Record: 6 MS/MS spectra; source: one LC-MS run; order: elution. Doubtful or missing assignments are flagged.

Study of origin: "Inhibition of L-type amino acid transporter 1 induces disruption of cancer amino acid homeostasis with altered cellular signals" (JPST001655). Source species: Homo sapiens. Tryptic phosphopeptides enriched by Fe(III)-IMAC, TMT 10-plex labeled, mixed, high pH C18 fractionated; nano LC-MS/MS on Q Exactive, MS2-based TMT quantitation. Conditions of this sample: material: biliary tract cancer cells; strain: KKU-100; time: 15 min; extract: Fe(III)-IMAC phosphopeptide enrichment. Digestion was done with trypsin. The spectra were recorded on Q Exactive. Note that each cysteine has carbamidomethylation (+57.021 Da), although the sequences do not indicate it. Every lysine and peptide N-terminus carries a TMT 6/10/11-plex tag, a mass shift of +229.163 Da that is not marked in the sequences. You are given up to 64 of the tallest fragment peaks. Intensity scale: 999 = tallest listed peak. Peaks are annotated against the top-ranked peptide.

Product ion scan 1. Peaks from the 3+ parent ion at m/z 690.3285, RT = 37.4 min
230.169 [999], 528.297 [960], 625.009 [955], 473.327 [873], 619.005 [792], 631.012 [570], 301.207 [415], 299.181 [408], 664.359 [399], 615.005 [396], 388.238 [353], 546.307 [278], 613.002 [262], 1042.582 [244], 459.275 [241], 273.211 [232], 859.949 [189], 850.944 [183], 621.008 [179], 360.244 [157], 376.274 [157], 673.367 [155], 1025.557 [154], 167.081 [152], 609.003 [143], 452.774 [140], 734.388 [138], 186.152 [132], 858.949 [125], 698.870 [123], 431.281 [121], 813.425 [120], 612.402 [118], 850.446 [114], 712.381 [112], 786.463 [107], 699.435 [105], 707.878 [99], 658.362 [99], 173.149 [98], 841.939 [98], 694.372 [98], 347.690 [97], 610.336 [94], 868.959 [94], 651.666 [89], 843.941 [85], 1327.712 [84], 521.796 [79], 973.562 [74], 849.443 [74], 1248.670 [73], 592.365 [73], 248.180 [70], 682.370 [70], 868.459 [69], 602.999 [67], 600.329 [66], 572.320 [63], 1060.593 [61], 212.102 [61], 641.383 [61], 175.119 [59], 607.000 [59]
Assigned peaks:
| m/z | ion |
|---|---|
| 230.169 | cleaved tag |
| 273.211 | a1 |
| 301.207 | b1 |
| 360.244 | a2 |
| 376.274 | y1 |
| 388.238 | b2 |
| 431.281 | a3 |
| 452.774 | y6^2 |
| 459.275 | b3 |
| 473.327 | y2 |
| 528.297 | b4-H3PO4 |
| 612.402 | y3-NH3 |
| 673.367 | y11-H3PO4^2 |
| 699.435 | y4-NH3 |
| 712.381 | b6-H3PO4 |
| 786.463 | y5-NH3 |
| 813.425 | b7-H3PO4 |
| 973.562 | y7-H3PO4 |
| 1060.593 | y8-H3PO4 |
| 1248.670 | y10-H3PO4 |
Possible sequences:
- ASAS[Phospho]PSTSS[Phospho]TSSRPK	50%
- ASAS[Phospho]PSTS[Phospho]STSSRPK	25%
- ASASPS[Phospho]TSS[Phospho]TSSRPK	5%
- ASAS[Phospho]PSTSST[Phospho]SSRPK	5%
- other	15%

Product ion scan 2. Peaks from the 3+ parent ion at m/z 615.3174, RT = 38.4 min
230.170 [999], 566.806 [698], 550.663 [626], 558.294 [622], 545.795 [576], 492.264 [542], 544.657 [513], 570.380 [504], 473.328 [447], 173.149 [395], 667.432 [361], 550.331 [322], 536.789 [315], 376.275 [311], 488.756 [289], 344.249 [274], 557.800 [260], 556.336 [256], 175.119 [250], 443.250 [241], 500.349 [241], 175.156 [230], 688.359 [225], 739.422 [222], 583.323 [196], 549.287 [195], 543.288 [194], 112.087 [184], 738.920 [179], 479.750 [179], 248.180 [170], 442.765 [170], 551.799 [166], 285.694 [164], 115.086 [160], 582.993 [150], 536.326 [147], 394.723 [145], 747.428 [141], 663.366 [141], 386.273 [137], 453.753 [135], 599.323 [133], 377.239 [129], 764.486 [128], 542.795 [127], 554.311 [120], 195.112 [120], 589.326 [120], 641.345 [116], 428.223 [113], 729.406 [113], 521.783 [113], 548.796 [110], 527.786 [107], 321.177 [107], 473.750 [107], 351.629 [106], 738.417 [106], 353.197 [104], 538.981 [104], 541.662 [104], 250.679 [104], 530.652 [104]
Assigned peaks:
| m/z | ion |
|---|---|
| 230.170 | cleaved tag |
| 285.694 | y3^2 |
| 376.275 | y1 |
| 473.328 | y2 |
| 570.380 | b4 |
| 667.432 | y4 |
Possible sequences:
- LVGAT[Phospho]ATSS[Phospho]PPPK	35%
- LVGAT[Phospho]AT[Phospho]SSPPPK	15%
- LVGATAT[Phospho]SS[Phospho]PPPK	15%
- LVGAT[Phospho]ATS[Phospho]SPPPK	10%
- other	25%

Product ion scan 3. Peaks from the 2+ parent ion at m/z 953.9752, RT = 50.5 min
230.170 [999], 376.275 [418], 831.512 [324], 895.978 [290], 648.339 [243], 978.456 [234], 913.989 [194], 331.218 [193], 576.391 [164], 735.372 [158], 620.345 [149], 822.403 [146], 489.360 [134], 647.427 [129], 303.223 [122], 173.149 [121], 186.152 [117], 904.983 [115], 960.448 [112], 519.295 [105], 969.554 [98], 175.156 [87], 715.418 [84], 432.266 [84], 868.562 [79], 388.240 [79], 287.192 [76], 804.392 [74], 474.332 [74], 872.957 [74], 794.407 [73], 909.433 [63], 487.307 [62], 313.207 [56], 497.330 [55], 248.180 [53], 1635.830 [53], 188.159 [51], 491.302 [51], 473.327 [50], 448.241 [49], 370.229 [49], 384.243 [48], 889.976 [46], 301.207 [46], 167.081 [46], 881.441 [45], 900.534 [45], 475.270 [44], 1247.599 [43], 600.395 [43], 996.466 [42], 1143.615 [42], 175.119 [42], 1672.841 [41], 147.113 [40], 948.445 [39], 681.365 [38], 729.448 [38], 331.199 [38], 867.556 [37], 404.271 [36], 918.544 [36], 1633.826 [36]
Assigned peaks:
| m/z | ion |
|---|---|
| 230.170 | cleaved tag |
| 303.223 | a1 |
| 331.218 | b1 |
| 376.275 | y1 |
| 404.271 | a2 |
| 432.266 | b2 |
| 489.360 | y2 |
| 491.302 | a3 |
| 519.295 | b3 |
| 576.391 | y3 |
| 620.345 | a4 |
| 647.427 | y4 |
| 648.339 | b4 |
| 735.372 | b5 |
| 794.407 | a6 |
| 804.392 | b6-H2O |
| 822.403 | b6 |
| 831.512 | y6 |
| 881.441 | a7 |
| 900.534 | y7-H3PO4 |
| 904.983 | precursor-H3PO4^2 |
| 909.433 | b7 |
| 978.456 | b8-H3PO4 |
Possible sequences:
- TTSESSSS[Phospho]PSASLK	95%

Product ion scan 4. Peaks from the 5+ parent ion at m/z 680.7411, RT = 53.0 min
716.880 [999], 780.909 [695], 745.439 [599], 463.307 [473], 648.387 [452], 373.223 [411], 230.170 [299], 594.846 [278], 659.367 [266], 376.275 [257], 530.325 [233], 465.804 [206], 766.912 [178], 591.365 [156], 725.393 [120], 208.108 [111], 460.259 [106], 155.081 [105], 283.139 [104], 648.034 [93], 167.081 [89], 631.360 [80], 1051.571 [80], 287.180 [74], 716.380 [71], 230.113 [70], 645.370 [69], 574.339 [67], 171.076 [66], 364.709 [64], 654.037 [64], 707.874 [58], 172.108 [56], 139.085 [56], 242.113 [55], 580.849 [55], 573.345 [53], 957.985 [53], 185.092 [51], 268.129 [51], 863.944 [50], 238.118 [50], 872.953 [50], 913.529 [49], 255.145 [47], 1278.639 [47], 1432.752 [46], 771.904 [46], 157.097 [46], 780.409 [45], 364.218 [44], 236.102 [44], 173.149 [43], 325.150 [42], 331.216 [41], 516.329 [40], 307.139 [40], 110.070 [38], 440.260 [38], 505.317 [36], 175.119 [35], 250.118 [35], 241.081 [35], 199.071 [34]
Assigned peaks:
| m/z | ion |
|---|---|
| 155.081 | internal-PG |
| 157.097 | internal-PS-CO |
| 167.081 | internal-PS-H2O |
| 185.092 | internal-PS |
| 230.113 | internal-TQ |
| 230.170 | cleaved tag |
| 283.139 | internal-PGQ |
| 287.180 | y3-H2O^2 |
| 331.216 | b1 |
| 364.218 | y5-H2O^2 |
| 364.709 | y5-NH3^2 |
| 373.223 | y5^2 |
| 376.275 | y1 |
| 460.259 | b2 |
| 463.307 | y2 |
| 465.804 | b4^2 |
| 530.325 | b5^2 |
| 573.345 | b3 |
| 574.339 | y3-NH3 |
| 591.365 | y3 |
| 594.846 | b6^2 |
| 631.360 | y4-NH3 |
| 648.387 | y4 |
| 659.367 | b7^2 |
| 707.874 | b8-H2O^2 |
| 716.880 | b8^2 |
| 745.439 | y5 |
| 771.904 | b9-H2O^2 |
| 780.909 | b9^2 |
| 863.944 | b11-H2O^2 |
| 872.953 | b11^2 |
| 913.529 | y7 |
| 957.985 | b13-H2O^2 |
| 1432.752 | b8 |
Possible sequences:
- TEIKEEEDQPSTSATQSS[Phospho]PAPGQSK	25%
- TEIKEEEDQPSTS[Phospho]ATQSSPAPGQSK	25%
- TEIKEEEDQPS[Phospho]TSATQSSPAPGQSK	20%
- TEIKEEEDQPST[Phospho]SATQSSPAPGQSK	20%
- other	10%

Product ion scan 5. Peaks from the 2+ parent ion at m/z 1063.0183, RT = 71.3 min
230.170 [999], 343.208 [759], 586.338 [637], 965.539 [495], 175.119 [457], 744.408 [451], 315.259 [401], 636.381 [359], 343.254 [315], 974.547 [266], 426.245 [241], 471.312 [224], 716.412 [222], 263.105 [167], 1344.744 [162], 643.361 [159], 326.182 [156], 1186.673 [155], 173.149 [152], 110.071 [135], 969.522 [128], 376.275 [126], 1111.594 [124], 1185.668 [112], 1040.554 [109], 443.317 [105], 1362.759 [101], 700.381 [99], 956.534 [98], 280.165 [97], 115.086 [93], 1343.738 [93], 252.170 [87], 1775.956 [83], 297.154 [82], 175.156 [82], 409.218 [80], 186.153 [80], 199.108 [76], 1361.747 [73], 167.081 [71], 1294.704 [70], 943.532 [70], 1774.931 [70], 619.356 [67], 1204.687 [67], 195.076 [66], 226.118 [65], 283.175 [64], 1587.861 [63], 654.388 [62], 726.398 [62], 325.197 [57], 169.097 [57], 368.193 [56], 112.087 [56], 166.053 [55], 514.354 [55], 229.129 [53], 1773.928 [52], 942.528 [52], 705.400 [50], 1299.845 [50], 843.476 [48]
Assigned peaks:
| m/z | ion |
|---|---|
| 112.087 | imm(R-NH3) |
| 169.097 | internal-PA |
| 175.119 | y1 |
| 199.108 | internal-TP |
| 226.118 | internal-PQ |
| 229.129 | y2-NH3 |
| 230.170 | cleaved tag |
| 297.154 | internal-PQA |
| 315.259 | a1 |
| 325.197 | y3-H2O |
| 326.182 | y3-NH3 |
| 343.208 | y3 |
| 343.254 | b1 |
| 368.193 | internal-PQAA |
| 426.245 | y4-H3PO4 |
| 443.317 | a2 |
| 471.312 | b2 |
| 586.338 | b3 |
| 636.381 | y6-H3PO4 |
| 643.361 | b4 |
| 716.412 | a5 |
| 726.398 | b5-H2O |
| 744.408 | b5 |
| 969.522 | b7 |
| 1040.554 | b8 |
| 1111.594 | b9 |
Possible sequences:
- LQDGTPQAALS[Phospho]PLT[Phospho]PAR	99%

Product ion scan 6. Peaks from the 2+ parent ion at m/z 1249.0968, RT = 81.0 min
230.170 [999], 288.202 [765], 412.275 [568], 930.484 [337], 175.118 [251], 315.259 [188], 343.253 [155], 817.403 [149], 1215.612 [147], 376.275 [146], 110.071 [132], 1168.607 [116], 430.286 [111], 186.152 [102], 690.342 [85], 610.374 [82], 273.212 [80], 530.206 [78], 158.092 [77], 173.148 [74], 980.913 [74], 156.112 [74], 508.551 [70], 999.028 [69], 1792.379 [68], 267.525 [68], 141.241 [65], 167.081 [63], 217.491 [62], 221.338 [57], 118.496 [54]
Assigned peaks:
| m/z | ion |
|---|---|
| 158.092 | y1-NH3 |
| 175.118 | y1 |
| 230.170 | cleaved tag |
| 288.202 | y2 |
| 315.259 | a1 |
| 343.253 | b1 |
| 412.275 | b2-H3PO4 |
| 530.206 | internal-PSETD |
| 610.374 | b4-H3PO4 |
| 690.342 | b4-H2O |
| 817.403 | y7 |
| 930.484 | y8 |
| 1215.612 | y11 |
Possible sequences:
- LS[Phospho]PTPSM[Oxidation]QDGLDLPSETDLR	75%
- LSPT[Phospho]PSM[Oxidation]QDGLDLPSETDLR	15%
- other	10%